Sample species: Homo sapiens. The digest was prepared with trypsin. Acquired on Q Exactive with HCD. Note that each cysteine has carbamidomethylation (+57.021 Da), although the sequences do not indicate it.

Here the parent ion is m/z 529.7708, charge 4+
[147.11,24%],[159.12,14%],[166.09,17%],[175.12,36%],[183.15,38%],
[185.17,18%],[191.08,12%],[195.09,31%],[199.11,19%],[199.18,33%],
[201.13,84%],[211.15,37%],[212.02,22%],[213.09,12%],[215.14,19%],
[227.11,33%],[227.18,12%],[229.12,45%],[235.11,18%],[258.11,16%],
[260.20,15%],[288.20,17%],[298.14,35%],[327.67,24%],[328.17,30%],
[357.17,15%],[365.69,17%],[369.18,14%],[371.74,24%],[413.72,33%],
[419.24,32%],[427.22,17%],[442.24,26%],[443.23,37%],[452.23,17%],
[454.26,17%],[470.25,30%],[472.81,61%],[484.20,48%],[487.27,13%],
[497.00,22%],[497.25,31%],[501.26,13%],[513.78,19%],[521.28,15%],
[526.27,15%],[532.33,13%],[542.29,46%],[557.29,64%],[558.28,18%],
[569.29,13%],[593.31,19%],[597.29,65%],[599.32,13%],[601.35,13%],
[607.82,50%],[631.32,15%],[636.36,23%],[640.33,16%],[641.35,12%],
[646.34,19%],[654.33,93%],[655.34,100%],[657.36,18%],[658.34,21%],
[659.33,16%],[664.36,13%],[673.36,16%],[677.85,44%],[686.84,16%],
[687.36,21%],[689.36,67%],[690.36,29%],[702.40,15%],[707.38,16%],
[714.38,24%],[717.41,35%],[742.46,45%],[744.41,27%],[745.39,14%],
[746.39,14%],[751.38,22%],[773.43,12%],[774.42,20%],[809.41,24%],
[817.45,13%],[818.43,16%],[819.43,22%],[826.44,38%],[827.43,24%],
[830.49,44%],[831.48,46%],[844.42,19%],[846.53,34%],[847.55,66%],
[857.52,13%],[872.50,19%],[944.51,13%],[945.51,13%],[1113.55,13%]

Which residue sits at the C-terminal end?
R, arginine.

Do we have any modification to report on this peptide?
No, there is none to report.

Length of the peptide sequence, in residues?
Length: 19 residues.

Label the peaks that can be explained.
y1 +R at 175.12, y3 +HM at 443.23, y4 +V at 542.29, y5 +F at 689.36, y6 +H at 826.44, y6(2+) at 413.72, y7(2+) +L at 470.25, y8(2+) +S at 513.78, y9 +S at 1113.55, y9(2+) at 557.29, y10(2+) +T at 607.82, y11(2+) +T at 658.34, y12(2+) +G at 686.84, y15(3+) +ADF at 569.29, b2 +LP at 211.15, b6 at 597.29, y6-NH3 at 809.41, y12-H2O(2+) at 677.85, y13-H2O(2+) at 751.38, y15-H2O(2+) at 844.42, a2 at 183.15, internal PEA at 298.14

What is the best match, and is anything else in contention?
LPEAADFGTTSSLHFVHMR (prob. 99%)

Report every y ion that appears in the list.
y1, y3, y4, y5, y6, y7, y8, y9, y10, y11, y12 and y15.

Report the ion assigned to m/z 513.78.
That peak, m/z 513.78, is y8(2+): the last 8 residues (SLHFVHMR), charge 2+.

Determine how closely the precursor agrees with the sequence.
Using the theoretical m/z of 529.7625, one obtains an error of +15.7 ppm.